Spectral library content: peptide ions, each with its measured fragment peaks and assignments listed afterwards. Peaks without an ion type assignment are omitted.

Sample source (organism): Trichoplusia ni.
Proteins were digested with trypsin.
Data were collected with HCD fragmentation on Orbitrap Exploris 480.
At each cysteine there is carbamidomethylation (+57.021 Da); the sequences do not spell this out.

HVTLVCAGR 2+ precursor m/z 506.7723
175.120 <9> "y1"
209.141 <72> "a2"
215.140 <3> "internal TL"
237.136 <40> "b2"
338.185 <3> "b3"
446.183 <3> "y4-NH3"
463.214 <4> "y4"
562.282 <8> "y5"
675.365 <13> "y6"
776.414 <100> "y7"
875.484 <32> "y8"
Certainty: high

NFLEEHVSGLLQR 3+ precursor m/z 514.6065
120.082 <40> "imm F"
175.120 <11> "y1"
209.142 <12> "internal HV-CO"
234.125 <35> "a2"
237.136 <8> "internal HV"
262.120 <7> "b2"
267.111 <15> "internal EH"
378.143 <16> "internal EEH-H2O"
396.156 <13> "internal EEH"
416.266 <13> "y3"
446.268 <8> "y8-H2O++"
455.269 <22> "y8++"
509.238 <12> "internal LEEH"
519.796 <9> "y9++"
575.311 <13> "y10-H2O++"
584.316 <16> "y10++"
586.371 <19> "y5"
640.857 <27> "y11++"
673.404 <100> "y6"
772.473 <44> "y7"
Certainty: high

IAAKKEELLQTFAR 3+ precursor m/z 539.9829
120.082 <6> "imm F"
143.083 <3> "internal AA"
157.135 <48> "a2"
158.093 <3> "y1-NH3"
175.120 <17> "y1"
185.130 <38> "b2"
197.117 <2> "y3++"
200.141 <11> "internal AK"
229.131 <5> "y2-NH3"
242.151 <4> "internal LQ"
246.158 <10> "y2"
256.167 <3> "b3"
257.199 <5> "internal KK"
271.178 <3> "internal AAK"
302.665 <12> "y5-H2O++"
328.237 <2> "internal AKK"
376.200 <3> "y3-NH3"
385.725 <4> "b7++"
393.227 <21> "y3"
399.274 <2> "internal AAKK"
442.269 <5> "b8++"
457.280 <3> "internal AKKE"
476.265 <2> "y4-H2O"
494.276 <70> "y4"
500.276 <4> "internal KEEL"
512.359 <2> "b5"
515.286 <3> "internal KKEE"
534.314 <3> "parent-NH3+++"
562.841 <2> "b10++"
604.323 <13> "y5-H2O"
605.309 <24> "y5-NH3"
608.842 <2> "y10-H2O++"
609.337 <5> "y10-NH3++"
613.362 <4> "b11++"
617.847 <20> "y10++"
622.335 <100> "y5"
641.401 <2> "b6"
673.384 <3> "y11-NH3++"
681.896 <12> "y11++"
708.410 <3> "y12-H2O++"
708.904 <3> "y12-NH3++"
717.414 <21> "y12++"
718.398 <6> "y6-NH3"
735.420 <42> "y6"
743.927 <5> "y13-H2O++"
744.424 <8> "y13-NH3++"
752.436 <5> "b7-H2O"
752.933 <26> "y13++"
770.446 <29> "b7"
831.479 <3> "y7-NH3"
848.505 <12> "y7"
855.538 <3> "a8"
865.524 <4> "b8-H2O"
883.531 <23> "b8"
959.537 <2> "y8-H2O"
960.529 <3> "y8-NH3"
977.549 <15> "y8"
996.617 <5> "b9"
1088.582 <3> "y9-H2O"
1089.574 <4> "y9-NH3"
1106.592 <30> "y9"
1217.663 <3> "y10-NH3"
1234.687 <15> "y10"
Certainty: high

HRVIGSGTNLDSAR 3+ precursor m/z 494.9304
147.588 <15> "b2++"
175.121 <28> "y1"
294.170 <13> "b2"
325.694 <17> "b6++"
333.190 <71> "y3"
354.205 <22> "b7++"
395.722 <21> "b8-H2O++"
448.218 <100> "y4"
452.743 <15> "b9-H2O++"
489.261 <21> "parent-NH3+++"
561.305 <74> "y5"
563.347 <20> "b5"
650.376 <18> "b6"
658.320 <25> "y6-NH3"
675.348 <53> "y6"
707.401 <49> "b7"
790.437 <21> "b8-H2O"
808.450 <15> "b8"
816.396 <14> "y8-NH3"
922.490 <37> "b9"
977.465 <13> "y10"
Certainty: high

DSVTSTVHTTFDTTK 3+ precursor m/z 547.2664
129.103 <47> "y1-H2O"
130.087 <29> "y1-NH3"
147.114 <50> "y1"
159.114 <33> "internal SV-CO"
161.093 <31> "internal TS-CO"
171.078 <18> "internal TS-H2O"
173.130 <27> "internal VT-CO"
175.073 <100> "a2"
175.109 <15> "y3++"
185.058 <16> "b2-H2O"
187.110 <9> "internal SV"
189.088 <22> "internal TS"
201.125 <8> "internal VT"
203.068 <74> "b2"
230.151 <7> "y2-H2O"
248.163 <38> "y2"
272.127 <33> "internal TST-H2O"
284.127 <37> "b3-H2O"
290.138 <12> "internal TST"
349.211 <34> "y3"
465.202 <9> "internal TTFD"
466.730 <31> "y8-H2O++"
475.736 <69> "y8++"
525.271 <12> "y9++"
566.792 <11> "y10-H2O++"
575.796 <18> "y10++"
610.304 <11> "y11-H2O++"
610.808 <12> "y11-H2O++ 13C"
619.310 <37> "y11++"
660.832 <23> "y12-H2O++"
669.835 <92> "y12++"
712.357 <37> "y6"
719.368 <11> "y13++"
795.402 <9> "y7-H2O"
813.404 <72> "y7"
932.456 <22> "y8-H2O"
950.466 <84> "y8"
1150.580 <11> "y10"
Certainty: high